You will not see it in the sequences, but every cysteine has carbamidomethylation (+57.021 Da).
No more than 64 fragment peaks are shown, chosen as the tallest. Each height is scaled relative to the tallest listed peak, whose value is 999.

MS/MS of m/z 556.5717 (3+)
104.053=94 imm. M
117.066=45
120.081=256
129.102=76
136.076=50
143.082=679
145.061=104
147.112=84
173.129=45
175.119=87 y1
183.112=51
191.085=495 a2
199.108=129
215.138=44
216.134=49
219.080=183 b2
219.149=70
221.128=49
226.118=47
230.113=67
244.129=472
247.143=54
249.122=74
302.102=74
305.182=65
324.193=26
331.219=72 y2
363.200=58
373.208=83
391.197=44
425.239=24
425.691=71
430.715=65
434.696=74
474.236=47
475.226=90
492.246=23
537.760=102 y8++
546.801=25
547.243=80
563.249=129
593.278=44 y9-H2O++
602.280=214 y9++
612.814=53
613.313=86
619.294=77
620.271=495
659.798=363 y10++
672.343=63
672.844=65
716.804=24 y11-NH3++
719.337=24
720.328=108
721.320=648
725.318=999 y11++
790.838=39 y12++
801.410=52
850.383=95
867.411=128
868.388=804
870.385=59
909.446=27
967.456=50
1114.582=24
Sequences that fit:
1. SMMDENELEEERR | 99%
Modifications: none | Chemical formula: C64H106N20O28S2 | Theoretical neutral mass: 1666.6927 Da | Precursor error: +0.4 ppm | From protein: ATP-dependent DNA helicase (BSQ49_01895, A0A3Q8CAJ6) | Protein's organism: Liquorilactobacillus hordei | Observed mass: 1666.693 Da

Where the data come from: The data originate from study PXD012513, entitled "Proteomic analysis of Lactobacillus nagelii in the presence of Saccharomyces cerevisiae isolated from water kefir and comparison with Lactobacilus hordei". Sample conditions: organism: Liquorilactobacillus hordei; strain: TMW 1.1822; material: whole culture cells; treatment: none (single culture); time: 10 hour; medium: water kefir medium. Digestion enzyme: trypsin. Spectra were recorded on Q Exactive HF using HCD fragmentation.